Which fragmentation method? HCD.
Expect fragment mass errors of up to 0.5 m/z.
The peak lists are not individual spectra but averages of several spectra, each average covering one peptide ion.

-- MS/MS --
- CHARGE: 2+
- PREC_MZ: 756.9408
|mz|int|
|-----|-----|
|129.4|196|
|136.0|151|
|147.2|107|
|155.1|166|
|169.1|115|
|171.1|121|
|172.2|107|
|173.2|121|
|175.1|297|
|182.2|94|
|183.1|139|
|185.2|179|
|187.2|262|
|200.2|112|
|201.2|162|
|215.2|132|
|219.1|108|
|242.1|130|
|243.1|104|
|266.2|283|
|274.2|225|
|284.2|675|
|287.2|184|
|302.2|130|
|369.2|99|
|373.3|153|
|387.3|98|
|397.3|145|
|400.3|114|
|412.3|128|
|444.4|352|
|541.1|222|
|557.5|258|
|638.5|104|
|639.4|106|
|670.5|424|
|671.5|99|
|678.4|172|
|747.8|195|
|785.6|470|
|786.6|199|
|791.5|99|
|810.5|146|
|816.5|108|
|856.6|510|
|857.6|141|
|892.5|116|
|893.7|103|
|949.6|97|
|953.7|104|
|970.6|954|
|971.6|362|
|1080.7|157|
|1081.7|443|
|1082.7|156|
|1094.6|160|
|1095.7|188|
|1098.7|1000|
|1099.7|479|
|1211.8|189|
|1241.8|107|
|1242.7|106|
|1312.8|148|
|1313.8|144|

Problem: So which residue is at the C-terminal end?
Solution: R (arginine).

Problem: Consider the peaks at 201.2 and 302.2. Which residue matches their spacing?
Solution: Measured gap 101.0 versus residue mass 101.0: a match to threonine (T).

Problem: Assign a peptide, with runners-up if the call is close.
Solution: LSTIQNADLIAVVR
Estimated confidence: very strong, 99%

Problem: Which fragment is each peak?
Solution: y10 (1098.7), y9 (970.6), b3-H2O (284.2), y8 (856.6), y10 isotope (1099.7), y7 (785.6), y10-NH3 (1081.7), y6 (670.5), y9 isotope (971.6), y4 (444.4), y1 (175.1), y5 (557.5), y2 or a3 (274.2), y7 isotope (786.6), y11 (1211.8), b2 (201.2), y10-H2O (1080.7), y10-NH3 isotope (1082.7), y3 (373.3), y12 (1312.8), b4-H2O (397.3), y12 isotope (1313.8), y8 isotope (857.6), b2-H2O (183.1), b3 (302.2), a2 (173.2), b6-H2O (639.4), y9-NH3 (953.7), y6 isotope (671.5), a4 (387.3)

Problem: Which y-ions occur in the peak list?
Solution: y1, y3, y4, y5, y6, y7, y8, y9, y10, y11 and y12.

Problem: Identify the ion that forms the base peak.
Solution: The ion at m/z 1098.7 is y10, corresponding to the last 10 residues (QNADLIAVVR), charge 1+.